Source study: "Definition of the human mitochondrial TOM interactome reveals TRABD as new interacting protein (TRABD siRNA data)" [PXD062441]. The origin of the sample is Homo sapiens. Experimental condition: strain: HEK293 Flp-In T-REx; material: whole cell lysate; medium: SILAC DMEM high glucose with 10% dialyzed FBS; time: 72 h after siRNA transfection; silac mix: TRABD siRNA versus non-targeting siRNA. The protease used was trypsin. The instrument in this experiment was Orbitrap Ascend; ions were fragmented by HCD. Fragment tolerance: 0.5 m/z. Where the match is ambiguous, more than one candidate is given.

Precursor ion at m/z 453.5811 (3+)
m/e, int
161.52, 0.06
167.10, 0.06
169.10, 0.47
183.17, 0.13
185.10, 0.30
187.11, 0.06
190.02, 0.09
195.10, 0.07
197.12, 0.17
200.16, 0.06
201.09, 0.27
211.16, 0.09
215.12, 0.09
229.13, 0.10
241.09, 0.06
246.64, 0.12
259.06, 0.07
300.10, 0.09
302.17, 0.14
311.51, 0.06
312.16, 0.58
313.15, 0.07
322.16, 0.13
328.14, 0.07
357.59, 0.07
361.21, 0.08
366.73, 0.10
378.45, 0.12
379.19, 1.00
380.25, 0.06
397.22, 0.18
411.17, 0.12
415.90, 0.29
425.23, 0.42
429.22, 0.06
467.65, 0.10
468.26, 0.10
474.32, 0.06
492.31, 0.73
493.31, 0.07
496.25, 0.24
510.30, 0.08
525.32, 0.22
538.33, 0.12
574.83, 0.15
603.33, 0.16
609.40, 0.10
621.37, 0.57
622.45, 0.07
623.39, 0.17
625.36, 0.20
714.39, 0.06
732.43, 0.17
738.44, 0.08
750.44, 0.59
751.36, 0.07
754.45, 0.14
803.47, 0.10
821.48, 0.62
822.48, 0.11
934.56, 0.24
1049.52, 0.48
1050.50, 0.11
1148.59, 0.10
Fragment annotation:
185.10: y1 +R(+10)
322.16: y2 +H
161.52: y2++
379.19: y3 +G
190.02: y3++
492.31: y4 +L
246.64: y4++
621.37: y5 +E
750.44: y6 +E
821.48: y7 +A
411.17: y7++
934.56: y8 +L
467.65: y8++
312.16: y8+++
1049.52: y9 +D
525.32: y9++
1148.59: y10 +V
574.83: y10++
623.39: y11++ +P
415.90: y11+++
211.16: b2 +LP
425.23: b4 +VD
538.33: b5 +L
609.40: b6 +A
738.44: b7 +E
167.10: y1-H2O
474.32: y4-H2O
603.33: y5-H2O
366.73: y6-H2O++
183.17: a2
397.22: a4
380.25: y3 13C
493.31: y4 13C
622.45: y5 13C
751.36: y6 13C
822.48: y7 13C
1050.50: y9 13C
Top hit: LPVDLAEELGHR(+10) 99%
PTMs: a heavy SILAC label on R12 | Chemical formula: C53[13C]6H97N13[15N]4O19 | Theoretical neutral mass: 1357.7229 Da | Intensity explained: 73% | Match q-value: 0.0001 | Source protein: Cyclin-dependent kinase inhibitor 2A (CDKN2A, P42771) | Position in protein: 113-124 | Stretches of unproven order: none